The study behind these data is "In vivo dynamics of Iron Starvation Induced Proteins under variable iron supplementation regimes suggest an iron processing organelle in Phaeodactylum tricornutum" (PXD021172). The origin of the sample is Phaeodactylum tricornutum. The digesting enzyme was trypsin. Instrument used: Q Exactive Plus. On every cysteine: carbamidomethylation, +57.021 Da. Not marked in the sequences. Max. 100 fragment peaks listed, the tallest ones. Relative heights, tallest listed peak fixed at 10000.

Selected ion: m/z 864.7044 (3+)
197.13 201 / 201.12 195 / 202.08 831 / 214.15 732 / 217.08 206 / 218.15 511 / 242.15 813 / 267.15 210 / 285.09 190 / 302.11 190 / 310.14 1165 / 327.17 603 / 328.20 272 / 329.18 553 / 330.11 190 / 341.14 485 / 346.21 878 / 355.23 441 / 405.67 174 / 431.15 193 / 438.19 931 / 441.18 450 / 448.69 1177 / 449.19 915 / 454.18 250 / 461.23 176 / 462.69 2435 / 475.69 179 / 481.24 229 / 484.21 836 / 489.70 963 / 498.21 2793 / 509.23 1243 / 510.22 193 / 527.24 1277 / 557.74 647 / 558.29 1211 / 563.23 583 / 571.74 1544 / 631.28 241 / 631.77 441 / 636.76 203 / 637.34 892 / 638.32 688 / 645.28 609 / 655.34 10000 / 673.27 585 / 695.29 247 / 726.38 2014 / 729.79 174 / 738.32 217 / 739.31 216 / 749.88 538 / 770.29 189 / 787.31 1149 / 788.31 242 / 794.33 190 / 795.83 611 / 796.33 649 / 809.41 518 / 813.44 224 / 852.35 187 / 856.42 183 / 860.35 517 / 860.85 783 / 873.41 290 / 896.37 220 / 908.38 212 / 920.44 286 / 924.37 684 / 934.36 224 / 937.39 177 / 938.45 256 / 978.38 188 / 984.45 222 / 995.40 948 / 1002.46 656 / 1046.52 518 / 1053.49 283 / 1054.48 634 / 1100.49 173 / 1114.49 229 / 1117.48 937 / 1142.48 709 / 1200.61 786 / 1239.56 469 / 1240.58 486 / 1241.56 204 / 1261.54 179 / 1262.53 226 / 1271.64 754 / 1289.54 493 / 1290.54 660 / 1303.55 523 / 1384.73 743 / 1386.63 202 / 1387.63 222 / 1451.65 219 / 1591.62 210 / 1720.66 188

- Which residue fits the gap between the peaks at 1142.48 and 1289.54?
  The interval measures 147.06 and matches phenylalanine (F), residue mass 147.07.

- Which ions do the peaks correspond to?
  218.15 is y2, 346.21 is y3, 461.23 is y4, 558.29 is y5, 655.34 is y6, 726.38 is y7, 873.41 is y8, 1002.46 is y9, 1117.48 is y10, 1303.55 is y11, 202.08 is b2, 673.27 is b7, 787.31 is b8, 924.37 is b9, 462.69 is b9 2+, 995.40 is b10, 498.21 is b10 2+, 1142.48 is b11, 571.74 is b11 2+, 1289.54 is b12, 645.28 is b12 2+, 738.32 is b13 2+, 795.83 is b14 2+, 860.35 is b15 2+, 201.12 is y2-NH3, 328.20 is y3-H2O, 329.18 is y3-NH3, 637.34 is y6-H2O, 638.32 is y6-NH3, 809.41 is y8-CH4SO, 938.45 is y9-CH4SO, 984.45 is y9-H2O, 1053.49 is y10-CH4SO, 1239.56 is y11-CH4SO, 1386.63 is y12-CH4SO, 770.29 is b8-NH3, 454.18 is b9-NH3 2+, 978.38 is b10-NH3, 489.70 is b10-NH3 2+, 563.23 is b11-NH3 2+, 636.76 is b12-NH3 2+, 729.79 is b13-NH3 2+, 896.37 is a9, 1261.54 is a12, 302.11 is int WD, 310.14 is int PPD, 341.14 is int PDQ, 431.15 is int WDE, 438.19 is int PPDQ, 509.23 is int PPDQA, 796.33 is b14 2+ iso1, 860.85 is b15 2+ iso1, 1262.53 is a12 iso1, 1290.54 is b12 iso1, 1387.63 is y12-CH4SO iso1

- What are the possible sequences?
  NSGGGHYNHAFFWDEM[Oxidation]APPDQAK
Reliability: 99%

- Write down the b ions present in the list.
  b2, b7, b8, b9, b10, b11, b12, b13, b14 and b15.

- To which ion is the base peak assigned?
  m/z 655.34 is labelled y6, which refers to the last 6 residues (PPDQAK), charge 1+.

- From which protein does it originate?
  Superoxide dismutase (PTTT1_LOCUS13902, A0A8J9S3M0), residues 66 to 88.